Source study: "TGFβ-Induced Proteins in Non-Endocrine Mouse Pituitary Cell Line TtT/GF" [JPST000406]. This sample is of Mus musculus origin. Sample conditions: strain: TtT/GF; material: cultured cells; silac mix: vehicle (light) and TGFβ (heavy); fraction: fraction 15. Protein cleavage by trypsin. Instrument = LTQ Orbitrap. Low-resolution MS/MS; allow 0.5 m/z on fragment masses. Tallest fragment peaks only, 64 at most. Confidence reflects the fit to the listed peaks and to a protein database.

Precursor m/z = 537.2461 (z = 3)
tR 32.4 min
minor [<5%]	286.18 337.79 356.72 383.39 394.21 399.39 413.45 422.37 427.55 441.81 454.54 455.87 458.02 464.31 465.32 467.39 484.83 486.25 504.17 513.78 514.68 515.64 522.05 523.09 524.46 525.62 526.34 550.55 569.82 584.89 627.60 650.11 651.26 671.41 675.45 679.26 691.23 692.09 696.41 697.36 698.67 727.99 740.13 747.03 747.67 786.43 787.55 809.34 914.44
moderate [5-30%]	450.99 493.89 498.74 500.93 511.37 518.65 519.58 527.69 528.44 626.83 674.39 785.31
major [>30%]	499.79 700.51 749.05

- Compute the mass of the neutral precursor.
  Take the m/z, subtract 1.00728, multiply what remains by 3, and you get 1608.716 Da.

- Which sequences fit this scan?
  IPFNSHEGGC(+57.02)GAAMR(+6.02)
How sure: firm, 99%

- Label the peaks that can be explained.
  383.39  y3
511.37  y5
785.31  y8
914.44  y9
626.83  y12^2+
700.51  y13^2+
749.05  y14^2+
499.79  y14^3+
696.41  b6
413.45  b7^2+
493.89  y14-18^3+
697.36  b6 M+1
786.43  y8 M+1

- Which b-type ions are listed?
  b6 and b7.

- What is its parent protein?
  ADP-ribosylhydrolase ARH1 (Adprh, P54923), residues 125 to 139.